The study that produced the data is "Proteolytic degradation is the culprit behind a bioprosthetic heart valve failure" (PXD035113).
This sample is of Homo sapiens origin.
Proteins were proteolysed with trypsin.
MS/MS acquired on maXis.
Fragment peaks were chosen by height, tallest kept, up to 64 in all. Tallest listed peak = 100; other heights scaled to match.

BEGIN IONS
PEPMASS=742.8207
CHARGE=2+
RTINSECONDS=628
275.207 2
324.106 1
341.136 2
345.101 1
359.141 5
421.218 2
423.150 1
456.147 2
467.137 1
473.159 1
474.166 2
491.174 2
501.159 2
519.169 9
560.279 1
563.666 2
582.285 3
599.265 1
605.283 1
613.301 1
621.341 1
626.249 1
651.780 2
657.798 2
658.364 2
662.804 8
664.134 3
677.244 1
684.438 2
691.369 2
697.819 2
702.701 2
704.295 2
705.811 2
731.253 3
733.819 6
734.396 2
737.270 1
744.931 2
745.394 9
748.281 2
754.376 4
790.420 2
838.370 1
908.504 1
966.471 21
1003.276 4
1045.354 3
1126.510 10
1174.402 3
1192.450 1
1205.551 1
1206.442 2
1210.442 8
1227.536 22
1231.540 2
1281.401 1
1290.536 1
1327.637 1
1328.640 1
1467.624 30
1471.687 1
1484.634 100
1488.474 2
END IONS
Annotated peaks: 275.207 (y2), 359.141 (b3), 474.166 (internal TC(+57.02)PD), 491.174 (a4), 501.159 (b4-H2O), 519.169 (b4), 605.283 (y10-H2O 2+), 662.804 (y11 2+), 731.253 (b6), 733.819 (precursor-H2O 2+), 966.471 (y8), 1045.354 (b9-H2O), 1126.510 (y9), 1210.442 (b10), 1227.536 (y10), 1484.634 (precursor)
Best match: C(+57.02)PTC(+57.02)PDAC(+57.02)TFKK
Est. probability: 0.99
Elemental formula: C61H97N17O20S3; Calculated mass: 1483.6258 Da; Error: +0.7 ppm; Matched intensity: 62%; Source protein: Integrin beta-3 (ITGB3, P05106); Location: 627-638; Taxon: Homo sapiens; Order taken from the database: P5-D6, A7-F10